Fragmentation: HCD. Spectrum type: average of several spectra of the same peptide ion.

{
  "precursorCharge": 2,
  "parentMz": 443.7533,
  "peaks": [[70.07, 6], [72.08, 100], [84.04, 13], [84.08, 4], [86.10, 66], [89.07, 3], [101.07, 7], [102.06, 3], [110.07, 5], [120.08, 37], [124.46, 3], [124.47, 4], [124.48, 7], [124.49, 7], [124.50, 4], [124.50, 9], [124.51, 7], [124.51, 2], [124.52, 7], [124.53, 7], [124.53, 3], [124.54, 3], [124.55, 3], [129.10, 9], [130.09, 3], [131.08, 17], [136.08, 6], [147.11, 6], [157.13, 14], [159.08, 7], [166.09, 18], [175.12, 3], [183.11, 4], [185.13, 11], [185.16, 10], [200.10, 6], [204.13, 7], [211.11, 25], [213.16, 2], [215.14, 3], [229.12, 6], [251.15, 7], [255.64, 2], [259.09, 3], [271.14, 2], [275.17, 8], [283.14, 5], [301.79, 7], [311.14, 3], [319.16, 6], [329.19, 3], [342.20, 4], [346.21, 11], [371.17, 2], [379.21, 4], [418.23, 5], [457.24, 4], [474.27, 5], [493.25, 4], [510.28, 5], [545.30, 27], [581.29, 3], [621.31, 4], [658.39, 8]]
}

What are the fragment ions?
* 147.11 = y1 +K
* 275.17 = y3 +GA
* 346.21 = y4 +A
* 474.27 = y5 +Q
* 545.30 = y6 +A
* 658.39 = y7 +I
* 229.12 = b2 +[Acetyl]-SV
* 342.20 = b3 +I
* 129.10 = y1-H2O
* 130.09 = y1-NH3
* 457.24 = y5-NH3
* 211.11 = b2-H2O
* 102.06 = a1
* 157.13 = internal IA-CO
* 185.13 = internal IA
* 185.16 = internal VI-CO
* 200.10 = internal AQ
* 213.16 = internal VI
* 271.14 = internal AQA
* 72.08 = imm(V)
* 84.04 = imm(Q-NH3)
* 84.08 = imm(K-NH3)
* 86.10 = imm(L/I)
* 101.07 = imm(Q)

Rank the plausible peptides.
[Acetyl]-SVIAQAGAK
Match probability: 99%

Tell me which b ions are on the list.
b2 and b3.

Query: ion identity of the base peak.
The m/z 72.08 peak is imm(V), meaning the immonium ion of valine.

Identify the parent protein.
Bifunctional aspartokinase/homoserine dehydrogenase 2 (metL, P00562), residues 2 to 10.

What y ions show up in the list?
y1, y3, y4, y5, y6 and y7.